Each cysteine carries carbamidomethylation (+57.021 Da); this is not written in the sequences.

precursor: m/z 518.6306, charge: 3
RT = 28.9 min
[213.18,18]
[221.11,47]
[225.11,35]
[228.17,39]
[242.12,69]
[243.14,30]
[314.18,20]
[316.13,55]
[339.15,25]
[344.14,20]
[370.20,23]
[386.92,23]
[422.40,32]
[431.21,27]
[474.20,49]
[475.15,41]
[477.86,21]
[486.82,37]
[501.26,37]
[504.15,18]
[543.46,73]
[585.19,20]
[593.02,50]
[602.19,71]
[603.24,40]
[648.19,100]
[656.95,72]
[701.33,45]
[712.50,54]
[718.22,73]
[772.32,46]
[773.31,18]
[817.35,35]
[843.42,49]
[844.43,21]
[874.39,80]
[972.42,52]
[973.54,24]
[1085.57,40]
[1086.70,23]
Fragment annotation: y4+ at 474.20, y5+ at 602.19, y6+ at 701.33, y7+ at 772.32, y7++ at 386.92, y8+ at 843.42, y8++ at 422.40, y9+ at 972.42, y9++ at 486.82, y10+ at 1085.57, y10++ at 543.46, y11++ at 593.02, y12++ at 656.95, b2+ at 242.12, b3+ at 370.20, y5-NH3+ at 585.19, y9-H2O++ at 477.86, y7+ isotope at 773.31, y8+ isotope at 844.43, y9+ isotope at 973.54, y10+ isotope at 1086.70
Interpretation: LQQVIEAAVQNGRK (0.99)
PTMs: none; Calculated mass: 1552.8685 Da; Precursor mass error: +0.9 ppm; Backbone bonds with an ion: 9 of 13; Measured neutral mass: 1552.870 Da

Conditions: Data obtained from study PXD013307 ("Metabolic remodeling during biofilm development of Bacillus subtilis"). The material is from Bacillus subtilis subsp. subtilis NCIB 3610 = ATCC 6051 = DSM 10. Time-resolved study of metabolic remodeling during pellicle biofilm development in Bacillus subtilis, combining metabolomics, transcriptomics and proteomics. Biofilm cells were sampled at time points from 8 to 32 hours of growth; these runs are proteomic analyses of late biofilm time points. Recorded for this sample: strain: NCIB 3610; material: pellicle biofilm cells; time: 28 h. Digested with trypsin. The fragments were produced by HCD. Low-resolution MS/MS; allow 0.5 m/z on fragment masses.